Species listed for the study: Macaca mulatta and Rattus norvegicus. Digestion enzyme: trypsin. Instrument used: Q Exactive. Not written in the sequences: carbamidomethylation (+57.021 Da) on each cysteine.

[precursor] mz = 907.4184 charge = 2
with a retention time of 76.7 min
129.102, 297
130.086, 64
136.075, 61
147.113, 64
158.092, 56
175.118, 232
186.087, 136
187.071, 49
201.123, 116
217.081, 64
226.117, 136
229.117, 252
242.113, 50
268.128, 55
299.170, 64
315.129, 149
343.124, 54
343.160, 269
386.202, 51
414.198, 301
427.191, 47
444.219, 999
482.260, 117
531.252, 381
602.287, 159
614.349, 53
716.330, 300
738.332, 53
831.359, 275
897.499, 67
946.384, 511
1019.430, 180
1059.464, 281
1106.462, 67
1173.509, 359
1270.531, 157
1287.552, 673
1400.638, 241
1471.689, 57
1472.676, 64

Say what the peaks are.
175.12 -> y1 +R, 444.22 -> y4 +PGD, 531.25 -> y5 +S, 602.29 -> y6 +A, 716.33 -> y7 +N, 831.36 -> y8 +D, 946.38 -> y9 +D, 1059.46 -> y10 +L, 1173.51 -> y11 +N, 1287.55 -> y12 +N, 1400.64 -> y13 +L, 229.12 -> b2 +VE, 343.16 -> b3 +N, 414.20 -> b4 +A, 158.09 -> y1-NH3, 427.19 -> y4-NH3, 1270.53 -> y12-NH3, 201.12 -> a2, 386.20 -> a4, 186.09 -> internal NA, 242.11 -> internal SPG, 299.17 -> internal NAL, 315.13 -> internal ENA

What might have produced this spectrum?
VENALNNLDDNASPGDR [99%]